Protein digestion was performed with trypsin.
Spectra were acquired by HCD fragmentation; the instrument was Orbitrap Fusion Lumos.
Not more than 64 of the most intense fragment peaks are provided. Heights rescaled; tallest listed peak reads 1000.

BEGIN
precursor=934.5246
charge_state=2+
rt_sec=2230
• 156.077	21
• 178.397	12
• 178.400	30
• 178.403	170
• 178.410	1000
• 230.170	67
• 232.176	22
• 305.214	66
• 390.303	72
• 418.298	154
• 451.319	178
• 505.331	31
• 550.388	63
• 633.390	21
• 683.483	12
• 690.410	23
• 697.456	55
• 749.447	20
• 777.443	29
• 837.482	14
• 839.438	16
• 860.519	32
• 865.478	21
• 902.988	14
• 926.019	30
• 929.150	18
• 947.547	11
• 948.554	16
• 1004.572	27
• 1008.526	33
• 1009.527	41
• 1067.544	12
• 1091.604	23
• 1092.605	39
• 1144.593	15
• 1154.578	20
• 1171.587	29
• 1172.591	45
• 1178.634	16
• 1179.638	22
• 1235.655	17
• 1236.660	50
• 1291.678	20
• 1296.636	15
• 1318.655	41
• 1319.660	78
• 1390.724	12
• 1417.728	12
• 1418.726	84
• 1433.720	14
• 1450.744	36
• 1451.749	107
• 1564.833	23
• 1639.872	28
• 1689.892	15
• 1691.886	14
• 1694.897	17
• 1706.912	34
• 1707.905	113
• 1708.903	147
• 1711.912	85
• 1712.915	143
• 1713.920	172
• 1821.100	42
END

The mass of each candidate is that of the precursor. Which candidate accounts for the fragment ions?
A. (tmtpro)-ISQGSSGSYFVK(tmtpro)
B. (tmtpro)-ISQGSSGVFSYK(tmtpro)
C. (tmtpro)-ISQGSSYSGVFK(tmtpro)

Best fit: A
How many b and y ions match? 19 for A, 13 for B and 14 for C.

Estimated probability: 99%
Annotation:
| m/z | ion |
|---|---|
| 305.214 | intact tag |
| 390.303 | a1 |
| 418.298 | b1 |
| 451.319 | y1 |
| 505.331 | b2 |
| 550.388 | y2 |
| 633.390 | b3 |
| 690.410 | b4 |
| 697.456 | y3 |
| 749.447 | a5 |
| 777.443 | b5 |
| 860.519 | y4 |
| 947.547 | y5 |
| 1004.572 | y6 |
| 1008.526 | b8 |
| 1009.527 | b8 isotope |
| 1091.604 | y7 |
| 1171.587 | b9 |
| 1178.634 | y8 |
| 1179.638 | y8 isotope |
| 1235.655 | y9 |
| 1318.655 | b10 |
| 1417.728 | b11 |
| 1433.720 | y11-NH3 |
| 1450.744 | y11 |